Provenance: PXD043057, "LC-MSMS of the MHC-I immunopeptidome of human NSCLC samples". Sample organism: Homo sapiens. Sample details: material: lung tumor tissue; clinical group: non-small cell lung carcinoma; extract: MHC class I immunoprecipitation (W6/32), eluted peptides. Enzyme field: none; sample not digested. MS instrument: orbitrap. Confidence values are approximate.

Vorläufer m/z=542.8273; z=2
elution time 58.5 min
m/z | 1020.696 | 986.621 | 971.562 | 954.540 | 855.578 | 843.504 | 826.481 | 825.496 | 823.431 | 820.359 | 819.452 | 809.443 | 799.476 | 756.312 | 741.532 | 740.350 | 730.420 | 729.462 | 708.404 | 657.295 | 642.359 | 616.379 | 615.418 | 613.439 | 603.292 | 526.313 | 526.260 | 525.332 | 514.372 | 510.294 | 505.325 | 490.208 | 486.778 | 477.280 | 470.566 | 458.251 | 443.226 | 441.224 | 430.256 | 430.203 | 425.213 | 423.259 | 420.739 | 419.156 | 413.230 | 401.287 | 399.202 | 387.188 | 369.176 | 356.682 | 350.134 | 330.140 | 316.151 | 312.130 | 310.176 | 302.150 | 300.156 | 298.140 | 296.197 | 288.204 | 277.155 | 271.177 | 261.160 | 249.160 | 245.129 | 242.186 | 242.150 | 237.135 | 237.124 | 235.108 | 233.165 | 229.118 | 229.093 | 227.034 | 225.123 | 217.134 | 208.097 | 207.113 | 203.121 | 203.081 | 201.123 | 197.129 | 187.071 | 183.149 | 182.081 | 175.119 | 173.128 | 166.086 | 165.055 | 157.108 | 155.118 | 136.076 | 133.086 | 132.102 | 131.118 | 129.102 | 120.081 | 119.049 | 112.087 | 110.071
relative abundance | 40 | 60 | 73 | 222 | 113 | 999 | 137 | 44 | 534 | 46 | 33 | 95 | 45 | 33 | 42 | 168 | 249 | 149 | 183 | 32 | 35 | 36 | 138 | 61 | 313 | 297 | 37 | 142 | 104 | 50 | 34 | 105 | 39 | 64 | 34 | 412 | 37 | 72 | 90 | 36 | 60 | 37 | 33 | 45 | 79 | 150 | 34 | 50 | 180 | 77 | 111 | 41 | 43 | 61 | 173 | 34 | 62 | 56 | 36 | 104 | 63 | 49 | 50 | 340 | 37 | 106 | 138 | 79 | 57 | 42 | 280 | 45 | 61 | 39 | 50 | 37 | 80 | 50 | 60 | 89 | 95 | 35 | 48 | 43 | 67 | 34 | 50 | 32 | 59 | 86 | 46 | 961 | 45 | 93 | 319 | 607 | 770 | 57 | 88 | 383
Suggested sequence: LQNNTILRL
Probability: 99%
Molecular formula: C47H85N15O14
Calculated monoisotopic mass: 1083.6400 Da
Mass error: +0.0 ppm
Share of listed intensity explained: 22%
Bonds covered: 8 of 8
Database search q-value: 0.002
Protein's organism: Homo sapiens
Fragment annotation: 112.087 imm(R-NH3) | 132.102 y1 | 225.123 b2-NH3 | 242.150 b2 | 271.177 y2-NH3 | 288.204 y2 | 312.130 NNT-H2O internal | 330.140 NNT internal | 401.287 y3 | 443.226 NNTI internal | 477.280 b8++ | 514.372 y4 | 615.418 y5 | 729.462 y6 | 825.496 y7-H2O | 826.481 y7-NH3 | 843.504 y7 | 954.540 y8-NH3 | 971.562 y8